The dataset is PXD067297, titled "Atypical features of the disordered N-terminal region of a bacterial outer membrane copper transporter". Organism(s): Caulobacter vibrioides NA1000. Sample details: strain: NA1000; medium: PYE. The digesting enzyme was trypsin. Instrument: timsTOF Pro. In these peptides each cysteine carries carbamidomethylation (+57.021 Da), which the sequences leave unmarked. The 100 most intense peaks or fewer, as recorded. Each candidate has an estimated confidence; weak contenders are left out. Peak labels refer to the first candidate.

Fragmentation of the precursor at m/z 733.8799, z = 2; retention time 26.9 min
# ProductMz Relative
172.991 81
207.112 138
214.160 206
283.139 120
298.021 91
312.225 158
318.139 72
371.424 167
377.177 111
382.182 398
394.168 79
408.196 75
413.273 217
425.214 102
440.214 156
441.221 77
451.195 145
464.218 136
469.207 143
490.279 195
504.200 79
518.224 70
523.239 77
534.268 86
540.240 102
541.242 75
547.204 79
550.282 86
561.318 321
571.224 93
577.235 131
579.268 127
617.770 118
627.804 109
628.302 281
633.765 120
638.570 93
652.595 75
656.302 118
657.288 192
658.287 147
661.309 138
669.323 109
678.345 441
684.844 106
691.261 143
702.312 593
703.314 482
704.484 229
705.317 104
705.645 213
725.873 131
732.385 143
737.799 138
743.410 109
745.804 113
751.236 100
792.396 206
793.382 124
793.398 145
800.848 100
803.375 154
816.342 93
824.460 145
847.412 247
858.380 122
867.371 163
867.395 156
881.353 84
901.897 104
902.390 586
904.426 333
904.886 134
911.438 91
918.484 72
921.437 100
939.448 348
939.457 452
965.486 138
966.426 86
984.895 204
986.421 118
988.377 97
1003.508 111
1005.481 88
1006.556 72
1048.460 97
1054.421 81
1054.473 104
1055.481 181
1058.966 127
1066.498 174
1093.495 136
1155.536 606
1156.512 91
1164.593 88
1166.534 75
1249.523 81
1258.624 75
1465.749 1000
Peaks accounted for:
y6+: 550.28
y7+: 678.35
y8+: 792.40
y9+: 939.46
y10+: 1054.47
y11+: 1155.54
y12++: 627.80
b3+: 312.23
b4+: 413.27
y7-NH3+: 661.31
y9-H2O+: 921.44
y8+ isotope: 793.40
Rank 1: VLVTDFNQGTTSGK (99%)
PTMs: none | Molecular formula: C63H103N17O23 | Theoretical neutral mass: 1465.7413 Da | Error: +2.7 ppm | Matched intensity: 17% | From protein: TonB-dependent receptor (CCNA_01859, A0A0H3C8C8) | Location: 86-99 | Taxon: Caulobacter vibrioides | Observed mass: 1465.745 Da | Cleavage: one end was not made by the enzyme | Order taken from the database: V1-L2, G9-K14